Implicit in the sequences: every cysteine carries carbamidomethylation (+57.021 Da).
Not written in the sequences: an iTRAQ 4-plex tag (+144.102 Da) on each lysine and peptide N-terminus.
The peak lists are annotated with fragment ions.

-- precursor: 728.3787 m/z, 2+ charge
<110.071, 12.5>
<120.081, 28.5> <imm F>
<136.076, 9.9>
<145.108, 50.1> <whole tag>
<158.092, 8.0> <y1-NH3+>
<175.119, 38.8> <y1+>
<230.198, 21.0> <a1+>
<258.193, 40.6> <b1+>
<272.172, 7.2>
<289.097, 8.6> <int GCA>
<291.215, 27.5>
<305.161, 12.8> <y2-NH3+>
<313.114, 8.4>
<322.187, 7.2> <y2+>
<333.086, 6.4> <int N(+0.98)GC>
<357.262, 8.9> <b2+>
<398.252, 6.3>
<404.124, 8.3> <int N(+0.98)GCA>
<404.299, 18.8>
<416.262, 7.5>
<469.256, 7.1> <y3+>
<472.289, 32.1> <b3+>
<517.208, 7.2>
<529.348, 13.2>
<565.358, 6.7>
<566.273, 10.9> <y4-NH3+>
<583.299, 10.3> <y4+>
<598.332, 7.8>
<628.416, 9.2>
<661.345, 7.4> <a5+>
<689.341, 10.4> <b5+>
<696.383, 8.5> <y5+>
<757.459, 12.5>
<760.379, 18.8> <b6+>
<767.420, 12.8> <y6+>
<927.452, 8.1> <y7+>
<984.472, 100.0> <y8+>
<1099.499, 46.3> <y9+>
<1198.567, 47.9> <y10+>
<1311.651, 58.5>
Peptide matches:
  LVN(+0.98)GCALNFFR, high, 99%
Molecular formula: C63[13C]3H102N17[15N]O17S; Monoisotopic mass: 1454.7462 Da; Mass error: -2.3 ppm; Intensity explained: 72%; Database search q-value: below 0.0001

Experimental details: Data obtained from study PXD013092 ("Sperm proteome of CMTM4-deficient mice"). Species: Mus musculus. The sample: material: sperm; itraq mix: Cmtm4 knockout and wild type. The protease used was trypsin. Mass spectrometer used: Q Exactive.